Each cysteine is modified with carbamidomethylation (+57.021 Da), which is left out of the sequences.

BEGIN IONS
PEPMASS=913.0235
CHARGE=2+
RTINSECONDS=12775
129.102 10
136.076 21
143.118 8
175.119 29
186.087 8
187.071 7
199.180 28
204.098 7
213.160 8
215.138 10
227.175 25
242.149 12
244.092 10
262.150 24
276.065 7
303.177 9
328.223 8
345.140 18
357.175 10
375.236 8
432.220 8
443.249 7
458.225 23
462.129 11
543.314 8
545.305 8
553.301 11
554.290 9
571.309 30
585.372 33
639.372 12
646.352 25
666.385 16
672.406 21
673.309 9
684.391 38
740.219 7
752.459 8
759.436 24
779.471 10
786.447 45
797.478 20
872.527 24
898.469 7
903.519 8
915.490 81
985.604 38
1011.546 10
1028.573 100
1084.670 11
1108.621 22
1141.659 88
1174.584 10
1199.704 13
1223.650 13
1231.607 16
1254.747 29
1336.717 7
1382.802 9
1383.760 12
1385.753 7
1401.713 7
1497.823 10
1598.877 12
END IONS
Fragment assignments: y1 +R (175.119), y2 +S (262.150), y3 +L (375.236), y5 +PL (585.372), y6 +S (672.406), y7 +N (786.447), y8 +E (915.490), y9 +L (1028.573), y10 +L (1141.659), y11 +L (1254.747), y12 +Q (1382.802), y13 +D (1497.823), y14 +T (1598.877), b2 +LL (227.175), b3 +T (328.223), b4 +D (443.249), b5 +Q (571.309), b6 +L (684.391), b7 +L (797.478), y8-NH3 (898.469), y9-NH3 (1011.546), b5-H2O (553.301), b6-H2O (666.385), b7-H2O (779.471), b11-NH3 (1223.650), a2 (199.180), a5 (543.314), internal-LT (215.138), internal-QL (242.149), internal-DQ (244.092), internal-TDQ (345.140), internal-DQL (357.175), internal-LTDQ (458.225)
Peptide: LLTDQLLLENSPLLSR, near certain
Mods: none
Elemental formula: C81H141N21O26
Precursor mass error: -1.8 ppm
Matched intensity: 68%
Order not fixed by the main ion series: P12-L13

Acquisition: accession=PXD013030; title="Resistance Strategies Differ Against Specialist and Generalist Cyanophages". Experimental condition: organism: Synechococcus; treatment: uninfected. Digestion protease: trypsin. Instrument and fragmentation method: Q Exactive, HCD.